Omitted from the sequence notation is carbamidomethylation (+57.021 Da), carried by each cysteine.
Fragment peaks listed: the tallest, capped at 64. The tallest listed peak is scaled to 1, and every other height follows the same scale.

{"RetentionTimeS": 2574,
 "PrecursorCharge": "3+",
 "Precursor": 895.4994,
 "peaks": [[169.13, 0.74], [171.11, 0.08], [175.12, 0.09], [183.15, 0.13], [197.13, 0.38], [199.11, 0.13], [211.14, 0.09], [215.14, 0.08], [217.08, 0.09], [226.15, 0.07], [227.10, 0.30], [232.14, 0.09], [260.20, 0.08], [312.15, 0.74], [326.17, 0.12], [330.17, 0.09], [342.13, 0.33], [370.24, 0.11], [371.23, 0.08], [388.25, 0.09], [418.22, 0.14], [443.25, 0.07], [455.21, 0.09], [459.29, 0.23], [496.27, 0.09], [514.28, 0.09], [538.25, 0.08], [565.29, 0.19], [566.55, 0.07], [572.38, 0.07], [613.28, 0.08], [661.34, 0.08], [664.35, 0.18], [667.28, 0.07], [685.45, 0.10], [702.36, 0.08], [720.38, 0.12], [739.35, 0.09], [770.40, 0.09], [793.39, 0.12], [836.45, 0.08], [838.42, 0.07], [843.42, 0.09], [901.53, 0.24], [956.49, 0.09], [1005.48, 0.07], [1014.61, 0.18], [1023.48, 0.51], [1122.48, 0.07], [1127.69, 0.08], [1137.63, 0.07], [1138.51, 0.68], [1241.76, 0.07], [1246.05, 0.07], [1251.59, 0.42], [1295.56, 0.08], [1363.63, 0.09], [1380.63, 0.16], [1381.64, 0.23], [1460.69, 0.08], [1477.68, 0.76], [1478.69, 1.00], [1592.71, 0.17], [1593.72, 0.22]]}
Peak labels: 260.20 = y2 +IK, 388.25 = y3 +Q, 459.29 = y4 +A, 572.38 = y5 +I, 685.45 = y6 +I, 901.53 = y8 +SE, 1014.61 = y9 +L, 1127.69 = y10 +L, 171.11 = b1 +(ac)-K, 720.38 = b6, 370.24 = y3-H2O, 371.23 = y3-NH3, 702.36 = b6-H2O, 1137.63 = b10-H2O, 770.40 = b14-H2O^2
Best match: (ac)-KNQGLHPKPIDSAELLSEIIAQIK
Confidence: 40%
Lower-ranked matches: something else (60%)
Observed mass: 2683.476 Da

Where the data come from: The biological source of the sample is Flavobacterium johnsoniae UW101. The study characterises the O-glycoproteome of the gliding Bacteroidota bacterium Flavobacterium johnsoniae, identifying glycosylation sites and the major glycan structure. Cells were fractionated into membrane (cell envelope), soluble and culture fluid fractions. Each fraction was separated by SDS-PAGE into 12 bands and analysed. The sample: strain: UW101; material: soluble fraction; extract: SDS-PAGE gel bands, trypsin digest. The proteins underwent trypsin digestion. Measured on Orbitrap Fusion Lumos.